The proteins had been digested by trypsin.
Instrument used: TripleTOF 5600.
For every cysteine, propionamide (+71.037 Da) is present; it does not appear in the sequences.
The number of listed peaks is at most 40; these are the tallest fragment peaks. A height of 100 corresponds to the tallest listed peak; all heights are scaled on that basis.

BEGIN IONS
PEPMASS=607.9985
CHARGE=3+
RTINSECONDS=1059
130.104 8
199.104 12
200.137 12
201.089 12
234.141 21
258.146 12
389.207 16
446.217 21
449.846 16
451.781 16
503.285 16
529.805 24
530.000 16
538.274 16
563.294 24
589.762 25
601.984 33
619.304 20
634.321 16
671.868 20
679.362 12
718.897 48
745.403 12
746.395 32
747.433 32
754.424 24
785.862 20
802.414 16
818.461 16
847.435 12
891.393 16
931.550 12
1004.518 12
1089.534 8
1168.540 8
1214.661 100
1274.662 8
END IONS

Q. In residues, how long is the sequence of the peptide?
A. Number of residues: 18.

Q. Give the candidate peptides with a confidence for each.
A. GGSLAHRPDIALATEVSK
Probability: 0.99

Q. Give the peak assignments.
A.
m/z 718.90: y13^2
m/z 601.98: prec-H2O^3
m/z 747.43: y7
m/z 563.29: y5
m/z 754.42: y14^2
m/z 234.14: y2
m/z 446.22: b9^2
m/z 671.87: b14-H2O^2
m/z 818.46: y8
m/z 258.15: GSL internal
m/z 679.36: b7
m/z 745.40: b15^2
m/z 931.55: y9
m/z 1004.52: b10

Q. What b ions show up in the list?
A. b7, b9, b10 and b15.